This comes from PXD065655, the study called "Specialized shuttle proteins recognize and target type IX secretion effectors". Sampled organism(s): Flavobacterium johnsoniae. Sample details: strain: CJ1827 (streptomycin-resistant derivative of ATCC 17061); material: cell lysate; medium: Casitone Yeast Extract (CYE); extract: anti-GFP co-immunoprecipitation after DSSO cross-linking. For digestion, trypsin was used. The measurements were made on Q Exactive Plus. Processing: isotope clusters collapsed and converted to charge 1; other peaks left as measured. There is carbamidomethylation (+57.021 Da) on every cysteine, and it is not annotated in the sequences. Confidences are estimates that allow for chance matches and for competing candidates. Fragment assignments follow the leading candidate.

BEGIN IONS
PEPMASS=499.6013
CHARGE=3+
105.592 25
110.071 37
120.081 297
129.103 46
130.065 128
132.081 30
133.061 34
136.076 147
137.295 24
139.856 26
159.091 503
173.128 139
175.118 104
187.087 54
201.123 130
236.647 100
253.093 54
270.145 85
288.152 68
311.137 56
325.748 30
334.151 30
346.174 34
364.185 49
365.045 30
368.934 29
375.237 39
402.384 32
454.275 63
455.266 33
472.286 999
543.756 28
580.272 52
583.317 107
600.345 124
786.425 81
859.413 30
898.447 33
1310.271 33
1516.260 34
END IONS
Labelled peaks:
- 175.118: y(1) +R
- 375.237: y(3) +TV
- 472.286: y(4) +P
- 236.647: y(4)(2+)
- 600.345: y(5) +Q
- 786.425: y(6) +W
- 201.123: b(2) +IS
- 288.152: b(3) +S
- 454.275: y(4)-H2O
- 583.317: y(5)-NH3
- 270.145: b(3)-H2O
- 173.128: a(2)
- 311.137: int YF
- 334.151: int FW
- 346.174: int SIY-H2O
- 364.185: int SIY
- 120.081: F immonium
- 136.076: Y immonium
- 159.091: W immonium
What it could be:
* ISSIYFWQPTVR [0.99]
Modifications: none; Elemental formula: C72H105N17O18; Matched intensity: 79%; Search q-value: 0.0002; Source protein: Zinc protease (SAMN05444388_1068, A0A1M5PRW3); Location: 334-345; Taxon: Flavobacterium johnsoniae; Observed mass: 1495.782 Da